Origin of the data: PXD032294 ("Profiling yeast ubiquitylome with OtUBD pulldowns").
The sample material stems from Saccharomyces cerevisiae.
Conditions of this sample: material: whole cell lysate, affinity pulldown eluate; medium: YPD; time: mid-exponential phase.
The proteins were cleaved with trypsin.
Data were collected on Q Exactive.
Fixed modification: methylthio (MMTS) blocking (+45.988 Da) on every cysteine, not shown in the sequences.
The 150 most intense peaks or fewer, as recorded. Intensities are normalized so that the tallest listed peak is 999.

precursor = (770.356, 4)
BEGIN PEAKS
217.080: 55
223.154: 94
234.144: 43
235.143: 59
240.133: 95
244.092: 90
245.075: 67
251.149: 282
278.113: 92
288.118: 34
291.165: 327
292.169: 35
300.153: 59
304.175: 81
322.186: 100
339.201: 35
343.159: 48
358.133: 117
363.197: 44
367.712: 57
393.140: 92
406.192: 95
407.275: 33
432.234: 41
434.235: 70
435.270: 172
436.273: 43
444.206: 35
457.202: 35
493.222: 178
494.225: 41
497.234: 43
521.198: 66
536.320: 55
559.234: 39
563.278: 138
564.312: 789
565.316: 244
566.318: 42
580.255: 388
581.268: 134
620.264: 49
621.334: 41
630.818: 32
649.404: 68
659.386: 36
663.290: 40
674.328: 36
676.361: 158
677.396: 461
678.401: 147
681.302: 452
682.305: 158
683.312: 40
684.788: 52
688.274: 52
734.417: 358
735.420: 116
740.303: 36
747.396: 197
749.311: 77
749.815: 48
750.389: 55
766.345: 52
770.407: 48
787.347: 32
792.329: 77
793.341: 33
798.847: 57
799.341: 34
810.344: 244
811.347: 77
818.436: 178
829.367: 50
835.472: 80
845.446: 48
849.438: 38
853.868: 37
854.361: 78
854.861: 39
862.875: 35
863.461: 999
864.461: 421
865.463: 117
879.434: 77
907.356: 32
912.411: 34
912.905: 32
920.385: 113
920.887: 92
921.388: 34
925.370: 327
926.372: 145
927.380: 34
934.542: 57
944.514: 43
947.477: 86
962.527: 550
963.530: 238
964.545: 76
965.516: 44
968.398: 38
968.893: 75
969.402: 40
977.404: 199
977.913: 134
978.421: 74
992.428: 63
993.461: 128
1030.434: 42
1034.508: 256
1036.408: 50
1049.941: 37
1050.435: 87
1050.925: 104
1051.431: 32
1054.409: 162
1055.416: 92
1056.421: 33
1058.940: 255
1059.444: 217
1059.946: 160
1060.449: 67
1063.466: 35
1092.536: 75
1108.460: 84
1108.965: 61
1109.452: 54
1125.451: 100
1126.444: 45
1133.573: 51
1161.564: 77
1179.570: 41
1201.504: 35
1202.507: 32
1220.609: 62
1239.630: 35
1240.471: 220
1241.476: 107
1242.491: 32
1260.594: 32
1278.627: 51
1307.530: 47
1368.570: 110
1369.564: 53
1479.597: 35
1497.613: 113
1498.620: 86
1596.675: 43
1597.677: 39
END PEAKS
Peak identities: int ED-CO at 217.080, a2 at 223.154, y2 at 234.144, int DQ at 244.092, int ED at 245.075, b2 at 251.149, int YN at 278.113, y3 at 291.165, y3 M+1 at 292.169, int EIG at 300.153, b3-H2O at 304.175, b3 at 322.186, b6++ at 339.201, int DQV at 343.159, int NDQ at 358.133, b7++ at 367.712, int YND at 393.140, y4 at 406.192, a4 at 407.275, b8++ at 432.234, b4 at 435.270, b4 M+1 at 436.273, int EKDA at 444.206, int NDQV at 457.202, y5 at 493.222, y5 M+1 at 494.225, int YNDQ at 521.198, a5 at 536.320, b5 at 564.312, b5 M+1 at 565.316, b5 M+2 at 566.318, y6 at 580.255, a6 at 649.404, b6-H2O at 659.386, y7-H2O at 663.290, b6 at 677.396, b6 M+1 at 678.401, y7 at 681.302, y7 M+1 at 682.305, y7 M+2 at 683.312, y13++ at 684.788, b7 at 734.417, b7 M+1 at 735.420, y14-H2O++ at 740.303, y14++ at 749.311, y14++ M+1 at 749.815, y8-H2O at 792.329, y15++ at 798.847, y8 at 810.344, y8 M+1 at 811.347, b8-H2O at 845.446, y16-H2O++ at 853.868, y16-NH3++ at 854.361, y16-NH3++ M+1 at 854.861, y16++ at 862.875, b8 at 863.461, b8 M+1 at 864.461, b8 M+2 at 865.463, y9-H2O at 907.356, y17++ at 920.385, y17++ M+1 at 920.887, y17++ M+2 at 921.388, y9 at 925.370, y9 M+1 at 926.372, y9 M+2 at 927.380, b9-H2O at 944.514, b9 at 962.527, b9 M+1 at 963.530, y18-H2O++ at 968.398, y18-NH3++ at 968.893, y18-NH3++ M+1 at 969.402, y18++ at 977.404, y18++ M+1 at 977.913, y18++ M+2 at 978.421, y10-H2O at 1036.408, y19-H2O++ at 1049.941, y19-H2O++ M+1 at 1050.435, y10 at 1054.409, y10 M+1 at 1055.416, y10 M+2 at 1056.421, y19++ at 1058.940, y19++ M+1 at 1059.444, y19++ M+2 at 1059.946, y19++ M+3 at 1060.449, y11 at 1125.451, y22++ at 1201.504, b11 at 1239.630, y12 at 1240.471, y12 M+1 at 1241.476, y13 at 1368.570, y13 M+1 at 1369.564, y14-H2O at 1479.597, y14 at 1497.613, y14 M+1 at 1498.620, y15 at 1596.675, y15 M+1 at 1597.677
Best hit: HLALEIGEVYNDQVEKDAEDETSSDGSK
How sure: 99%
Modifications: none; Share of listed intensity explained: 78%; Bond coverage: 25 of 27; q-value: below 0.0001; Protein: 26S proteasome regulatory subunit RPN1 (RPN1, P38764); Protein's organism: Saccharomyces cerevisiae